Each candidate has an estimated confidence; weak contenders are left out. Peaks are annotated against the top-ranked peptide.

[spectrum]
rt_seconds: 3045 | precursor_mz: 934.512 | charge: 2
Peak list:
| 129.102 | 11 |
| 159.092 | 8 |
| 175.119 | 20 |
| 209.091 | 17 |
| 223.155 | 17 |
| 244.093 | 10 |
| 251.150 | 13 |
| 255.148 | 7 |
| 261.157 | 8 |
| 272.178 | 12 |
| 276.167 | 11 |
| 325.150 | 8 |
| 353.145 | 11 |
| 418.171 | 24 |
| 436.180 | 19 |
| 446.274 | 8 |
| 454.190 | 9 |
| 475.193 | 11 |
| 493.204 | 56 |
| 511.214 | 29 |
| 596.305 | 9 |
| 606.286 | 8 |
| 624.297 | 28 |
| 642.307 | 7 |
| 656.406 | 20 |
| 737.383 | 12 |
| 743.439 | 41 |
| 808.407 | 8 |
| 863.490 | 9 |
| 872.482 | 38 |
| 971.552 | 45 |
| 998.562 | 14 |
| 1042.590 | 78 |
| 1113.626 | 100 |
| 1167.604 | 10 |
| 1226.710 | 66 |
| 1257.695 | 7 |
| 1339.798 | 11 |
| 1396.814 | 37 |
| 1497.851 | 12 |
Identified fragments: 175.119 y1; 209.091 b2-H2O; 276.167 y2; 353.145 b4-H2O; 446.274 y4; 454.190 b5-H2O; 511.214 b6-H2O; 624.297 b7-H2O; 642.307 b7; 656.406 y6; 737.383 b8-H2O; 743.439 y7; 872.482 y8; 971.552 y9; 1042.590 y10; 1113.626 y11; 1226.710 y12; 1339.798 y13; 1396.814 y14; 1497.851 y15
Likeliest peptide: EPGSTGLLAAVESPLGITR
Confidence: secure
Formula: C81H138N22O28
Monoisotopic mass: 1867.0051 Da
Matched intensity: 69%
Cleavages seen: 13 of 18
Neutral mass: 1867.009 Da

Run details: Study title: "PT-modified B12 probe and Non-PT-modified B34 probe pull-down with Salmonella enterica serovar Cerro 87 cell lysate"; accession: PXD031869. Organism of origin: Salmonella enterica subsp. enterica serovar Cerro. The digest was prepared with trypsin. Which instrument? Q Exactive.